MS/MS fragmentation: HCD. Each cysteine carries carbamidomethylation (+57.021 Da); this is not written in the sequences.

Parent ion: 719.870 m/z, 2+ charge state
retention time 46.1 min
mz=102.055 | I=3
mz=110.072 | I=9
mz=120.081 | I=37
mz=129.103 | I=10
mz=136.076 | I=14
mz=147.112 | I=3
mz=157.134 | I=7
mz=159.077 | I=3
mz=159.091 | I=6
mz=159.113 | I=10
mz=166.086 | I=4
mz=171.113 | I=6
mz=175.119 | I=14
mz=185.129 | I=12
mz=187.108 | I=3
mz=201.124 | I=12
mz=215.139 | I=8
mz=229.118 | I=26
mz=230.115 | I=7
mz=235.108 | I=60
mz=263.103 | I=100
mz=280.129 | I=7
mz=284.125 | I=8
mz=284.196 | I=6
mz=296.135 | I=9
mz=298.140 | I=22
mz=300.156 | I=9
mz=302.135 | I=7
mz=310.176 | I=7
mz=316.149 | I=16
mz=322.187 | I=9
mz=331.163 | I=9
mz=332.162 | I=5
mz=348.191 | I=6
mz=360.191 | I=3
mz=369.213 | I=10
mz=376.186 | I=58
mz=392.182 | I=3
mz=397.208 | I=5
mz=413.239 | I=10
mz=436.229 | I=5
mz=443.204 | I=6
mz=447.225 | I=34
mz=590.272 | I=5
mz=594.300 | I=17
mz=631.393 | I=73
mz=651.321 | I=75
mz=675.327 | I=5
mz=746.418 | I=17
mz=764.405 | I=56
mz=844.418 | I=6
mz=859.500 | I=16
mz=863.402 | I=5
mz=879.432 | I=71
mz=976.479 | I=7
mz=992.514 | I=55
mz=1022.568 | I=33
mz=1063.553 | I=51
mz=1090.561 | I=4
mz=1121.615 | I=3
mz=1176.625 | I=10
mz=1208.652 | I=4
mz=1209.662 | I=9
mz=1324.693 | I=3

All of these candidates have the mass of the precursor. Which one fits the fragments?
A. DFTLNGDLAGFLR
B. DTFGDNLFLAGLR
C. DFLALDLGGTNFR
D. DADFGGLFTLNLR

The answer is C. Matched ions (b and y): 3 for A, 1 for B, 14 for C and 1 for D.

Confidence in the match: near certain, 99%
Fragment assignments: 263.103 b(2); 651.321 y(6); 879.432 y(8); 235.108 a(2); 376.186 b(3); 764.405 y(7); 992.514 y(9); 1063.553 y(10); 120.081 imm F; 447.225 b(4); 229.118 int LD; 594.300 y(5); 175.119 y(1); 201.124 int LD-CO; 185.129 int LA; 413.239 int LALD; 1176.625 y(11); 300.156 int ALD; 322.187 y(2); 157.134 int LA-CO; 171.113 int LG; 348.191 a(3); 436.229 y(3); 675.327 b(6); 159.077 int GT